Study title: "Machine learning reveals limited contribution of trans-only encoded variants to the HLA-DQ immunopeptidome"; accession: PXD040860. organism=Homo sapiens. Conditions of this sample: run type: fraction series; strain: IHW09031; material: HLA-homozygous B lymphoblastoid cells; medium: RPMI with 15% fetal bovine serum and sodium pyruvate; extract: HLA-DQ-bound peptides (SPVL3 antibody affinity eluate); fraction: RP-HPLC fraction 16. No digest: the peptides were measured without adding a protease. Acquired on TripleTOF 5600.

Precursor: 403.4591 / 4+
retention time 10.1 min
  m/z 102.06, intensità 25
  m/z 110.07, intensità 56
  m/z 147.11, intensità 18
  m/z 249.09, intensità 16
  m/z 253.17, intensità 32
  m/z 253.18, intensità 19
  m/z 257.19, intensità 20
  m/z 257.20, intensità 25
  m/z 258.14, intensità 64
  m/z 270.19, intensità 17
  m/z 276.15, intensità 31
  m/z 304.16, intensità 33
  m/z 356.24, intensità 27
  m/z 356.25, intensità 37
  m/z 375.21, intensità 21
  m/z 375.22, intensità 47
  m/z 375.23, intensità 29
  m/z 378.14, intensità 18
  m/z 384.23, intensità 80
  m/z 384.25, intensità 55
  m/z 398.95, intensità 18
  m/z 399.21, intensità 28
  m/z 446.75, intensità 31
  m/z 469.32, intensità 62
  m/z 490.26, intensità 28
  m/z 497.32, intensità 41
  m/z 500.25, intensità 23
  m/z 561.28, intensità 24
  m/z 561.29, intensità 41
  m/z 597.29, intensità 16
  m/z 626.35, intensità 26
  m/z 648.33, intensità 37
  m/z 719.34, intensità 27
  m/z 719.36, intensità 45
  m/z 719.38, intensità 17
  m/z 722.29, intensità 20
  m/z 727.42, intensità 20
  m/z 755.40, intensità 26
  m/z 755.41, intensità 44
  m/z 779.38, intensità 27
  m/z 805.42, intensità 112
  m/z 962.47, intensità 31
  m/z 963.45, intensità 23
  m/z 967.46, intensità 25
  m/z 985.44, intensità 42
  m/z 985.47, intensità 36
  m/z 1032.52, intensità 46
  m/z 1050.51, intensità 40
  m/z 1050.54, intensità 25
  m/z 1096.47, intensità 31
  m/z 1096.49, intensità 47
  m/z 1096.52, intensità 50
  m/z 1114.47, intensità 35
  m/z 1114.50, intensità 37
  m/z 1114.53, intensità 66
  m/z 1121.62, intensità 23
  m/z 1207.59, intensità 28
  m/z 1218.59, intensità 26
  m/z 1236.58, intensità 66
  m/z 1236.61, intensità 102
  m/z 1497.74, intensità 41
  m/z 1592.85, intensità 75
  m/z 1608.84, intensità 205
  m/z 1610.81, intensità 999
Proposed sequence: IRNIEEHASADVEK
Conf.: secure
PTMs: none
Calculated monoisotopic mass: 1609.8060 Da
Precursor error: +0.8 ppm
Backbone bonds with an ion: 13 of 13
Protein's organism: Homo sapiens
Neutral mass: 1609.807 Da
Fragment ions: 147.11 = y1, 276.15 = y2, 375.22 = y3, 490.26 = y4, 561.29 = y5, 648.33 = y6, 719.36 = y7, 985.47 = y9, 1114.50 = y10, 1497.74 = y13, 270.19 = b2, 384.23 = b3, 497.32 = b4, 626.35 = b5, 755.40 = b6, 446.75 = b7²⁺, 1050.54 = b9, 1236.61 = b11, 258.14 = y2-H2O, 967.46 = y9-H2O, 1096.49 = y10-H2O, 253.17 = b2-NH3, 1032.52 = b9-H2O, 1218.59 = b11-H2O, 356.24 = a3, 727.42 = a6, 398.95 = p-H2O⁴⁺, 399.21 = p-NH3⁴⁺, 1610.81 = p, 102.06 = imm(E), 110.07 = imm(H)